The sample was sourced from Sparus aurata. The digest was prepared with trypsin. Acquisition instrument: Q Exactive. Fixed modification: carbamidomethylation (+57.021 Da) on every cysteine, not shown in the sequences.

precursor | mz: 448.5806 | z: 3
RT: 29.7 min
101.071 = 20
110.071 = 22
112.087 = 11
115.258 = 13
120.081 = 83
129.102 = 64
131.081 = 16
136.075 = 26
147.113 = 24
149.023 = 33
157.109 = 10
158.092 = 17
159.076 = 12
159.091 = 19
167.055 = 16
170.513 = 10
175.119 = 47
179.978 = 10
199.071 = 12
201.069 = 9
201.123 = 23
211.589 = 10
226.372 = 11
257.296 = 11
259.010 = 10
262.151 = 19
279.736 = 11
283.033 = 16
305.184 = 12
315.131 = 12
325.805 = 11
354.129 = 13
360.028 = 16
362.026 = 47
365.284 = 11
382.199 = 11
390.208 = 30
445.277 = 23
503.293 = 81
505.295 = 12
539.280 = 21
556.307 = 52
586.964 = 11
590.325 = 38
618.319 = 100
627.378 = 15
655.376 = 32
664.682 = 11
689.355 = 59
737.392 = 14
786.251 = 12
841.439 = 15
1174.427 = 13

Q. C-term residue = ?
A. Arginine, i.e. R.

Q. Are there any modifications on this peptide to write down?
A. The answer is no.

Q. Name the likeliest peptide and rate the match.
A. KLEGQVADLQSR
Match probability: 0.99

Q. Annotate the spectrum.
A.
618.319	y5+
503.293	y4+
689.355	y6+
556.307	b5+
175.119	y1+
655.376	b6+
390.208	y3+
539.280	b5-NH3+
101.071	immonium Q
262.151	y2+
158.092	y1-NH3+
841.439	b8+
627.378	a6+
315.131	int EGQ
112.087	immonium R-NH3
157.109	y1-H2O+

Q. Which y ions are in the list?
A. y1, y2, y3, y4, y5 and y6.

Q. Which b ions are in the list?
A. b5, b6 and b8.

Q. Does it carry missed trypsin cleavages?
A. Uncut after K1; total 1.